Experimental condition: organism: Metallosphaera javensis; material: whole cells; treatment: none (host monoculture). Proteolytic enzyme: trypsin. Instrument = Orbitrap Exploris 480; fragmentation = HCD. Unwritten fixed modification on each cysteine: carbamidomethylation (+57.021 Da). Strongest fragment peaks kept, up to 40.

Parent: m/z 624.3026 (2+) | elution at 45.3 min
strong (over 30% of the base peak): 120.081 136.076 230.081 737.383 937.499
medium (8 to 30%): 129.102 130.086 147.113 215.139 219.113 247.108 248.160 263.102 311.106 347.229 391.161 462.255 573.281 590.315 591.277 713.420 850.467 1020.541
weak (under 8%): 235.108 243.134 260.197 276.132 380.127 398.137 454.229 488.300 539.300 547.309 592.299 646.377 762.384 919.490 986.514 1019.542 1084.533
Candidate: YM(ox)SLFQDVTK [confident, 99%]
Backbone bonds with an ion: 9 of 9
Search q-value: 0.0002
Ions assigned:
120.081: imm(F)
129.102: y1-H2O
130.086: y1-NH3
136.076: imm(Y)
147.113: y1
247.108: b2-CH4SO
248.160: y2
276.132: FQ internal
311.106: b2
347.229: y3
380.127: b3-H2O
391.161: FQD internal
398.137: b3
462.255: y4
590.315: y5
592.299: prec-CH4SO++
737.383: y6
850.467: y7
919.490: y8-H2O
937.499: y8
1020.541: y9-CH4SO
1084.533: y9